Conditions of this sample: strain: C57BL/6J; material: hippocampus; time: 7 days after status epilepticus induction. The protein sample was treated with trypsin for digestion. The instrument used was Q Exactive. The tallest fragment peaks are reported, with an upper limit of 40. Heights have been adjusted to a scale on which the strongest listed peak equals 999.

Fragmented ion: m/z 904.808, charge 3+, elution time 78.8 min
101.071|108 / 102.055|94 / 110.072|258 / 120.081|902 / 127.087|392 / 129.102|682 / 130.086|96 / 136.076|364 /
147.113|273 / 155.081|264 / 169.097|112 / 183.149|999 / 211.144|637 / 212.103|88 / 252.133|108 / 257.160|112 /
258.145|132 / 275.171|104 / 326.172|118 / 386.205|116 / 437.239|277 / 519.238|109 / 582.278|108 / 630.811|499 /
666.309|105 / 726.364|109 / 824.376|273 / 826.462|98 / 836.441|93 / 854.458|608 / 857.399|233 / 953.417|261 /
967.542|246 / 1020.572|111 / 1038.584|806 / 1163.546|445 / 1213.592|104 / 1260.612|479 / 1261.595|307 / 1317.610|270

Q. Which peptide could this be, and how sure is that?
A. KPLDDTLALAPLFGPPLESAFDEQK [0.99]

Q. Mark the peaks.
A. [(147.113, "y_1+"), (275.171, "y_2+"), (519.238, "y_4+"), (666.309, "y_5+"), (824.376, "y_7+"), (953.417, "y_8+"), (1163.546, "y_10+"), (582.278, "y_10++"), (1260.612, "y_11+"), (630.811, "y_11++"), (1317.610, "y_12+"), (854.458, "b_8+"), (967.542, "b_9+"), (1038.584, "b_10+"), (129.102, "y_1-H2O+"), (130.086, "y_1-NH3+"), (257.160, "y_2-H2O+"), (258.145, "y_2-NH3+"), (386.205, "y_3-H2O+"), (437.239, "b_4-NH3+"), (836.441, "b_8-H2O+"), (1020.572, "b_10-H2O+"), (826.462, "a_8+"), (127.087, "internal-GP-CO"), (155.081, "internal-GP"), (169.097, "internal-AP"), (183.149, "internal-PL-CO"), (211.144, "internal-PL"), (252.133, "internal-GPP"), (326.172, "internal-PLD"), (101.071, "Q immonium"), (102.055, "E immonium"), (120.081, "F immonium")]

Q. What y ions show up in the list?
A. y1, y2, y4, y5, y7, y8, y10, y11 and y12.

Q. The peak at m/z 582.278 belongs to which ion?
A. The ion at m/z 582.278 is y_10++, corresponding to the last 10 residues (PLESAFDEQK), charge 2+.